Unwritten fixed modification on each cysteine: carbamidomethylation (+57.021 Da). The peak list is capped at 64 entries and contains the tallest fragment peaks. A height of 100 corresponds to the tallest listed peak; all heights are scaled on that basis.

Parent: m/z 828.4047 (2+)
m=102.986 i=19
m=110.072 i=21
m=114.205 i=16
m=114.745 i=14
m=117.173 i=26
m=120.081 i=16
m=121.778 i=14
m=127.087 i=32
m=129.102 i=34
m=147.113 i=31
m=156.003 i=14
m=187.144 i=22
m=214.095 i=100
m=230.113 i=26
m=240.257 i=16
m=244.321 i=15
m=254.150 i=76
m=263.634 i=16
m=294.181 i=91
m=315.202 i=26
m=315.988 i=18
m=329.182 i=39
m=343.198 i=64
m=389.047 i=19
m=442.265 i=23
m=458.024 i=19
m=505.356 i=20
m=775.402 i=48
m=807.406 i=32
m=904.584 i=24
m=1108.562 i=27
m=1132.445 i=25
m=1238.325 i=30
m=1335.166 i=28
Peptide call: LTGAVM(+15.99)HYGNMK(+42.01)FK isolated at M+1 (tentative, 55%); else LTGAVMHYGNM(+15.99)K(+42.01)FK isolated at M+1 (doubtful, 15%)
Assigned peaks, taking the likeliest candidate: 294.181 y_2 | 254.150 b_3-H2O | 343.198 b_4 | 329.182 internal-TGAV | 129.102 y_1-H2O | 147.113 y_1 | 315.202 a_4 | 230.113 internal-TGA | 442.265 b_5 | 187.144 a_2 | 110.072 imm. H | 120.081 imm. F

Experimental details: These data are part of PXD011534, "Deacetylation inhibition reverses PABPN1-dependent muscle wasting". Sample organism: Mus musculus. Experimental condition: genotype: PABPN1 knockdown (shRNA); extract: acetyl-lysine peptide enrichment. The protein sample was treated with trypsin for digestion. Which instrument? Q Exactive.